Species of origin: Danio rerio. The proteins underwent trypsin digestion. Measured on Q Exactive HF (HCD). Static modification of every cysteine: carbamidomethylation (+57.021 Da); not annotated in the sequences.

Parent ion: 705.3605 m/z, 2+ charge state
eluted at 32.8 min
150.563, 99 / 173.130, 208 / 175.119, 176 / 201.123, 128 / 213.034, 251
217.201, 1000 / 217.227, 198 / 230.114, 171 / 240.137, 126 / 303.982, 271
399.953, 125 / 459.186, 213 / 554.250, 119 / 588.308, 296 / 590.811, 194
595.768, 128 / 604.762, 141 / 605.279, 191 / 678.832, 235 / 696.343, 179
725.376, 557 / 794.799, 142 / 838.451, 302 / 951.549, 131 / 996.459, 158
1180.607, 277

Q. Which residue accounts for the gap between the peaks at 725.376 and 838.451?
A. Measured gap 113.075 versus residue mass 113.084: a match to leucine or isoleucine (L/I).

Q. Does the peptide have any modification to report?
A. The answer is no.

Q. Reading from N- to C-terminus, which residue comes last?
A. It is arginine (R).

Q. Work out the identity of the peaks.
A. y1 +R 175.119; y5 588.308; y6 +H 725.376; y7 +I 838.451; y8 +I 951.549; y10 +ND 1180.607; y10^2+ 590.811; b2 +TQ 230.114; b4 +ND 459.186; b5-18 554.250; prec-18^2+ 696.343

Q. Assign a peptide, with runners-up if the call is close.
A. TQNDIIHAENVR
How sure: 0.99